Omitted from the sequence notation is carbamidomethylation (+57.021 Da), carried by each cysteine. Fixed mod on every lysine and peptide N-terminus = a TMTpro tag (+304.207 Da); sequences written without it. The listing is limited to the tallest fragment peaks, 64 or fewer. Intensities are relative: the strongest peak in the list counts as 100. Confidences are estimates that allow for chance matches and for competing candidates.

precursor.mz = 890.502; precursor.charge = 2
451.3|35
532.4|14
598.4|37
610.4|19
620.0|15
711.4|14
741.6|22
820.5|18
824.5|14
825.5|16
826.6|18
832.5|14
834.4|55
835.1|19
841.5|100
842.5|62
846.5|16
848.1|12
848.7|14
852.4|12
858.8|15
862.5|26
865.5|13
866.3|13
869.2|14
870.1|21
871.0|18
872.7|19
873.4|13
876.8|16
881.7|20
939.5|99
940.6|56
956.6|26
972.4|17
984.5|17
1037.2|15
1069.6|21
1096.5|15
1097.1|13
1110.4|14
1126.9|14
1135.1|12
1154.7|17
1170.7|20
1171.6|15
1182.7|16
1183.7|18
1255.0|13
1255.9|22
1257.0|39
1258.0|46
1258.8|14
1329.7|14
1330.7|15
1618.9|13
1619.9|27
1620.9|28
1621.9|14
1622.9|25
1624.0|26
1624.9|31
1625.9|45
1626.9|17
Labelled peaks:
  451.3 y1
  598.4 y2
  841.5 y4
  956.6 y5
  1069.6 y6
  1170.7 y7
  610.4 b3
  711.4 b4
  824.5 b5
  939.5 b6
  1182.7 b8
  1329.7 b9
  881.7 precursor-H2O²⁺
  842.5 y4 isotope
  940.6 b6 isotope
  1171.6 y7 isotope
Hits:
* SAFTLDGWFK, probability 0.99
Modifications: only the fixed ones
Elemental formula: C73[13C]14H128N14[15N]4O21
Bonds covered: 6 of 9
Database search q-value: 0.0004
Protein match: Malonate--CoA ligase ACSF3, mitochondrial (ACSF3, Q4G176)
Location: 445-454
Species: Homo sapiens
Observed mass: 1778.989 Da
Stretches of unproven order: S1-F3, G7-W8

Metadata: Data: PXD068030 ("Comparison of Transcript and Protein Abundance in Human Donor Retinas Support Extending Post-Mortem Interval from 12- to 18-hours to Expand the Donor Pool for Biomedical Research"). Species sampled: Homo sapiens. Recorded for this sample: material: retina (macular punch inferior to fovea); mixed in multiplex: post-mortem interval 12 h and 18 h, 7 donors; fraction: high pH fraction 34% acetonitrile. Cleaved with trypsin. The peptide ions were fragmented by CID; the mass spectrometer was Orbitrap Eclipse. Fragment tolerance: 0.5 m/z.